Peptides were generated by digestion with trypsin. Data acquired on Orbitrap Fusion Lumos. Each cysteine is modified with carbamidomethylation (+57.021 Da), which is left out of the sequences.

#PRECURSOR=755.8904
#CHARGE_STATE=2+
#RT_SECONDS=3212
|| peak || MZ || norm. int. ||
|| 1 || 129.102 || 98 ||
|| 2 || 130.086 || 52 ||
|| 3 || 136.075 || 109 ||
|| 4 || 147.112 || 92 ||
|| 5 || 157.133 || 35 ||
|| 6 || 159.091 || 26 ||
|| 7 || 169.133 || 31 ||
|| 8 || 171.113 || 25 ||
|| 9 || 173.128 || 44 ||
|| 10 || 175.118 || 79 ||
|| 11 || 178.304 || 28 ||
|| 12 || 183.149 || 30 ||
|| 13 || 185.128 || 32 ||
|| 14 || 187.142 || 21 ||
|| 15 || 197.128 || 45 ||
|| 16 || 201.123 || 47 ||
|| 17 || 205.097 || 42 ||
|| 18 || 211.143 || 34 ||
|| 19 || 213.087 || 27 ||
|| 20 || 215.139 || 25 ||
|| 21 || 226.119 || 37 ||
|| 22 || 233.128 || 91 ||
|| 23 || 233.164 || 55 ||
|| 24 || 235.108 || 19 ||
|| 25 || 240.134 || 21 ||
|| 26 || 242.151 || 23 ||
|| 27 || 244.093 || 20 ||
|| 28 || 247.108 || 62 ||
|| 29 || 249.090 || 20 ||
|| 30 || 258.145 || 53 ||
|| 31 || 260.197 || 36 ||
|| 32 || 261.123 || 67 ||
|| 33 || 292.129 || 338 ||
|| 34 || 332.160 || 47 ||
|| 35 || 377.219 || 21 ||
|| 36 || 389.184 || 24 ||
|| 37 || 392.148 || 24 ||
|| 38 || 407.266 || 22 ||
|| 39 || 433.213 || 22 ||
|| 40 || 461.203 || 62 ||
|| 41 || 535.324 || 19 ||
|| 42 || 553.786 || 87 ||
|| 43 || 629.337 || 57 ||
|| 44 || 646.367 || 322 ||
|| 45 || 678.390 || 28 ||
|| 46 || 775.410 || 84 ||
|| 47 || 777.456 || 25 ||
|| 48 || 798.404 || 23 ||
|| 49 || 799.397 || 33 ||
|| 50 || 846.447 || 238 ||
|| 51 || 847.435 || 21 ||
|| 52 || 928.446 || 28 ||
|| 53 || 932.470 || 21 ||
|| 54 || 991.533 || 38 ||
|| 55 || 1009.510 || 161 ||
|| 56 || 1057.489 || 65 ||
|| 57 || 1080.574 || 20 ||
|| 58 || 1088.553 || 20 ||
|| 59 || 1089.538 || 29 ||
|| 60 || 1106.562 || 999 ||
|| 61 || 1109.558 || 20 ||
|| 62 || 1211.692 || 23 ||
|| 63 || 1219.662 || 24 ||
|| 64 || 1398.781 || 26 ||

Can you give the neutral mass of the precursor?
1509.766 Da, obtained as 2 × (m/z − 1.00728).

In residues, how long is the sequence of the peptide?
Number of residues: 13.

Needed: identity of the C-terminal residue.
Arginine, symbol R.

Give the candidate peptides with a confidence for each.
#1 SGFLPYAEPVFQR (confidence 99%)

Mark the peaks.
y9 = 1106.562, b3 = 292.129, y5 = 646.367, y7 = 846.447, y8 = 1009.510, immonium Y = 136.075, PY-CO internal = 233.128, y9^2 = 553.786, y6 = 775.410, y1 = 175.118, PY internal = 261.123, PYAE internal = 461.203, y5-NH3 = 629.337, PYA internal = 332.160, PV internal = 197.128, GF internal = 205.097, LP internal = 211.143, PV-CO internal = 169.133, LP-CO internal = 183.149, y9-NH3 = 1089.538, y9-H2O = 1088.553, YA internal = 235.108

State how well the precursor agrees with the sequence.
Theoretical m/z = 755.8881, thus error = +3.1 ppm.